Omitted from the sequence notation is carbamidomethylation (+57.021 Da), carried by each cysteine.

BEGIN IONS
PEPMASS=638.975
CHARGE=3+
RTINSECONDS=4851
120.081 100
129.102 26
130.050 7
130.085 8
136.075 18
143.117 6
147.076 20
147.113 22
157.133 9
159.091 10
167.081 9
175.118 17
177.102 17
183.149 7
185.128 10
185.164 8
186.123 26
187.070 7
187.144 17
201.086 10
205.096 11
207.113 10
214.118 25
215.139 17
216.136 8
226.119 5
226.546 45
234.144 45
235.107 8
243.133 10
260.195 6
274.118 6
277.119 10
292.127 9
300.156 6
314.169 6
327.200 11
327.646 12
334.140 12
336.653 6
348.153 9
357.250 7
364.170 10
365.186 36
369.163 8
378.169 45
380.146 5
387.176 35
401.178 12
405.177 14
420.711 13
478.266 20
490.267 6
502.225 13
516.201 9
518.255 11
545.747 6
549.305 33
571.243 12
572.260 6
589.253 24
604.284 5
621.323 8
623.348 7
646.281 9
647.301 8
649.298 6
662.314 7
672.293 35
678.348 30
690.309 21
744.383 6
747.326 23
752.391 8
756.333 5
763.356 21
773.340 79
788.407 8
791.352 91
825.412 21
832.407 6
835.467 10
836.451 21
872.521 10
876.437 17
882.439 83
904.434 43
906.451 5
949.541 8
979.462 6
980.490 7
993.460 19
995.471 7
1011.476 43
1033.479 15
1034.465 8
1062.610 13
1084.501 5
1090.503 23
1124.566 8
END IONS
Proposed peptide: REDTSTTLEGFEALMSK
How sure: 0.99
Backbone bonds with an ion: 14 of 16; Measured neutral mass: 1913.903 Da; Cleavage: one end was not made by the enzyme
Identified fragments: y1 147.113 | y2 234.144 | y3 365.186 | y4 478.266 | y5 549.305 | y6 678.348 | y7 825.412 | y8 882.439 | y9 1011.476 | y10 1124.566 | b3 401.178 | b4 502.225 | b5 589.253 | b6 690.309 | b7 791.352 | b8 904.434 | b9 1033.479 | b10 1090.503 | b10 2+ 545.747 | y1-H2O 129.102 | y1-NH3 130.085 | y2-H2O 216.136 | y3-NH3 348.153 | y9-H2O 993.460 | b5-H2O 571.243 | b6-H2O 672.293 | b6-H2O 2+ 336.653 | b7-H2O 773.340 | b7-H2O 2+ 387.176 | a6 662.314 | a7 763.356 | a8 876.437 | internal AL-CO 157.133 | internal GF-CO 177.102 | internal AL 185.128 | internal EG 187.070 | internal TL-CO 187.144 | internal EA 201.086 | internal GF 205.096 | internal TL 215.139 | internal LE 243.133 | internal FE 277.119 | internal LEG 300.156 | internal EAL 314.169 | internal EGF 334.140 | internal GFEA 405.177 | F immonium 120.081

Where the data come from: The sample material stems from Fervidobacterium pennivorans DSM 9078. Sample conditions: strain: DSM 9078; genome: CP003260. Proteins were digested with trypsin. Instrument of acquisition: Orbitrap Exploris 480.